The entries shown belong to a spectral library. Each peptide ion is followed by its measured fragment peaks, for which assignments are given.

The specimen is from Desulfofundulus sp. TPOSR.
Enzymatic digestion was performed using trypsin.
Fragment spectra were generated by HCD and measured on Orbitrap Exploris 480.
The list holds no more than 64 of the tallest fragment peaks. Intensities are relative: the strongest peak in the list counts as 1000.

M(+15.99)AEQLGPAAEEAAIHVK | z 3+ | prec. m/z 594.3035
102.055 / 438 <imm E>
110.072 / 1000 <imm H>
120.081 / 272
127.087 / 131
129.103 / 449 <y1-H2O+>
147.114 / 176 <y1+>
155.082 / 159 <b2-CH4SO+>
175.120 / 183
191.085 / 155 <a2+>
201.088 / 155
201.124 / 496
217.136 / 146
219.081 / 242 <b2+>
229.119 / 589
303.217 / 145
348.124 / 126 <b3+>
383.244 / 276 <y3+>
476.182 / 198 <b4+>
496.328 / 117 <y4+>
521.755 / 407
524.254 / 234
546.305 / 225
558.803 / 132
567.364 / 199 <y5+>
568.313 / 171 <y11++>
579.903 / 139
582.293 / 153 <b6-CH4SO+>
596.818 / 145 <y12++>
597.377 / 396
598.373 / 162
638.399 / 405 <y6+>
643.315 / 143
644.942 / 120
645.280 / 195
646.288 / 455 <b6+>
651.294 / 131
660.344 / 261
688.298 / 177
688.622 / 180
689.420 / 198
694.297 / 160
694.622 / 304
761.403 / 357
767.453 / 403 <y7+>
768.444 / 149
773.429 / 214
786.325 / 153
786.818 / 323
800.328 / 210
800.829 / 376
807.508 / 303
814.380 / 149 <b8+>
839.379 / 133
860.464 / 353
862.460 / 665
869.354 / 230
896.490 / 320 <y8+>
938.440 / 252
945.441 / 368
961.521 / 639
967.534 / 260 <y9+>
974.536 / 122
1038.568 / 207 <y10+>
1090.562 / 144
Match confidence: 99%

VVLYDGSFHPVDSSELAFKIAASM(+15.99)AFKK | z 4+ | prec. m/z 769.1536
101.071 / 57
110.072 / 104 <imm H>
120.081 / 156 <imm F>
129.103 / 410 <y1-H2O+>
130.087 / 49 <y1-NH3+>
136.076 / 152 <imm Y>
147.114 / 50 <y1+>
171.131 / 55
171.150 / 1000 <a2+>
185.166 / 72
199.145 / 747 <b2+>
199.182 / 60
249.163 / 120
275.211 / 55 <y2+>
276.172 / 100 <FK internal>
312.229 / 122 <b3+>
519.295 / 51
635.350 / 96
707.291 / 68
727.391 / 52 <y6+>
732.052 / 48
733.378 / 49
733.887 / 64
755.402 / 58
760.402 / 60
760.894 / 49
789.974 / 47
798.427 / 99 <y7+>
798.922 / 115
799.185 / 99
805.458 / 64 <y8-CH4SO+>
820.373 / 96
828.774 / 106 <y23+++>
829.105 / 184 <y23+++ isotope>
829.425 / 125
845.777 / 48
846.113 / 86
861.439 / 69
867.109 / 157 <y24+++>
867.436 / 352 <y24+++ isotope>
869.458 / 240 <y8+>
885.145 / 50
900.462 / 105
921.462 / 298 <y25+++>
921.793 / 587 <y25+++ isotope>
937.823 / 148
947.475 / 65
949.491 / 48
953.483 / 71
959.162 / 711 <y26+++>
960.479 / 101
982.542 / 196 <y9+>
996.542 / 107
1004.017 / 77
1028.550 / 407 <y19++>
1032.524 / 48
1065.587 / 51
1097.073 / 73 <y20++>
1098.092 / 75
1098.574 / 125
1110.649 / 78 <y10+>
1257.697 / 47 <y11+>
1258.719 / 56
1301.152 / 48
Match confidence: 99%

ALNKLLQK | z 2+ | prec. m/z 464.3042
101.071 / 87 <imm Q>
110.072 / 51
120.081 / 56
129.103 / 395 <y1-H2O+>
130.087 / 182 <y1-NH3+>
136.076 / 25
147.113 / 307 <y1+>
157.134 / 1000 <a2+>
175.119 / 38
185.129 / 301 <b2+>
226.119 / 83
228.136 / 34 <LN internal>
229.094 / 24
240.136 / 47
242.151 / 28 <LQ internal>
243.146 / 136 <NK internal>
257.162 / 87 <y2-H2O+>
258.145 / 142 <y2-NH3+>
275.173 / 106 <y2+>
288.204 / 28
299.172 / 65 <b3+>
313.226 / 23
338.218 / 38
339.205 / 29
355.227 / 31
356.230 / 88 <LNK internal>
363.732 / 73 <y6-NH3++>
372.244 / 279 <y6++>
388.257 / 185 <y3+>
420.278 / 44
427.268 / 57 <b4+>
428.786 / 313 <y7++>
434.271 / 62
446.788 / 39
455.794 / 113 <prec-NH3++>
469.316 / 129 <LNKL internal>
484.314 / 27 <y4-NH3+>
500.302 / 22
501.341 / 273 <y4+>
522.340 / 73 <b5-H2O+>
523.334 / 41
538.303 / 25
540.352 / 167 <b5+>
580.347 / 45
597.373 / 102
612.414 / 25 <y5-NH3+>
625.441 / 22 <a6+>
629.436 / 257 <y5+>
630.450 / 60
636.415 / 26 <b6-NH3+>
651.380 / 25
653.436 / 178 <b6+>
708.448 / 21
709.436 / 39
710.456 / 24
725.470 / 52
726.455 / 174 <y6-NH3+>
743.480 / 905 <y6+>
754.460 / 33
764.471 / 34 <b7-NH3+>
781.499 / 72 <b7+>
800.468 / 46
856.568 / 70 <y7+>
867.539 / 22
Match confidence: 99%

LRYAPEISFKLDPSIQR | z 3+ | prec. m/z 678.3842
102.056 / 34 <imm E>
110.072 / 54
120.081 / 212 <imm F>
129.103 / 673
136.076 / 39 <imm Y>
143.119 / 36
147.114 / 30
175.120 / 90 <y1+>
187.108 / 81
215.104 / 36
240.136 / 30
244.168 / 65
245.079 / 47
253.168 / 35 <b2-NH3+>
276.172 / 81 <FK internal>
357.215 / 25 <KLD internal>
358.164 / 24
456.755 / 41 <b8-H2O++>
465.757 / 46 <b8++>
478.780 / 76 <y8++>
504.292 / 63 <b4+>
552.319 / 50 <y9++>
591.319 / 30
595.836 / 37 <y10++>
600.348 / 1000 <y5+>
650.876 / 102 <b11-H2O++>
652.372 / 66 <y11++>
659.882 / 136 <b11++>
664.417 / 35
669.344 / 44
672.375 / 55 <prec-H2O+++>
702.397 / 32 <a6+>
711.414 / 25
715.376 / 301 <y6+>
717.395 / 345 <b12++>
730.390 / 296 <b6+>
765.417 / 28 <y13++>
799.404 / 25
802.454 / 31
803.453 / 31
804.457 / 38
809.430 / 33 <b14++>
815.476 / 35 <a7+>
828.461 / 404 <y7+>
842.516 / 40
843.481 / 177 <b7+>
866.491 / 43
873.967 / 38 <y15-NH3++>
887.483 / 29
902.518 / 43 <a8+>
909.484 / 49
912.498 / 100 <b8-H2O+>
930.507 / 252 <b8+>
956.557 / 117 <y8+>
957.545 / 49
997.536 / 37
1015.531 / 29
1016.534 / 37
1049.579 / 120 <a9+>
1077.575 / 294 <b9+>
1094.609 / 46
1103.631 / 52 <y9+>
1190.662 / 45 <y10+>
1205.681 / 43 <b10+>
Match confidence: 99%

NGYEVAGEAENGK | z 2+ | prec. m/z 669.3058
102.055 / 40 <imm E>
127.051 / 25
129.103 / 54 <y1-H2O+>
136.076 / 595 <imm Y>
144.077 / 69 <a2+>
147.114 / 27 <y1+>
172.072 / 337 <b2+>
193.098 / 47 <GY-CO internal>
204.135 / 55 <y2+>
221.093 / 69 <GY internal>
258.111 / 44 <AGE internal>
265.122 / 44
276.100 / 41
290.115 / 109
293.115 / 105 <YE internal>
301.153 / 53 <y3-NH3+>
307.141 / 47 <a3+>
317.125 / 46 <b3-H2O+>
318.110 / 128 <b3-NH3+>
318.178 / 191 <y3+>
329.148 / 26 <AGEA internal>
335.137 / 543 <b3+>
350.137 / 56 <GYE internal>
361.152 / 26
389.182 / 30
392.184 / 32 <YEV internal>
412.186 / 25
429.212 / 30 <y4-H2O+>
430.195 / 23 <y4-NH3+>
436.187 / 24 <a4+>
446.169 / 54 <b4-H2O+>
447.153 / 107 <b4-NH3+>
447.223 / 84 <y4+>
449.208 / 26 <GYEV internal>
458.188 / 25
464.179 / 261 <b4+>
500.223 / 28
501.231 / 52 <y5-NH3+>
518.262 / 226 <y5+>
535.245 / 31
546.223 / 37 <b5-NH3+>
557.258 / 26
563.247 / 42 <b5+>
572.237 / 26
589.268 / 23
617.274 / 29
626.365 / 180
629.284 / 33
647.300 / 75 <y6+>
660.310 / 33
686.312 / 36 <y7-H2O+>
687.294 / 54 <y7-NH3+>
704.324 / 679 <y7+>
757.347 / 37 <y8-H2O+>
758.340 / 69 <y8-NH3+>
775.361 / 1000 <y8+>
856.407 / 23
857.404 / 31 <y9-NH3+>
874.431 / 551 <y9+>
985.456 / 82 <y10-H2O+>
1003.474 / 510 <y10+>
1095.509 / 31
1166.540 / 56 <y11+>
1233.541 / 37
Match confidence: 99%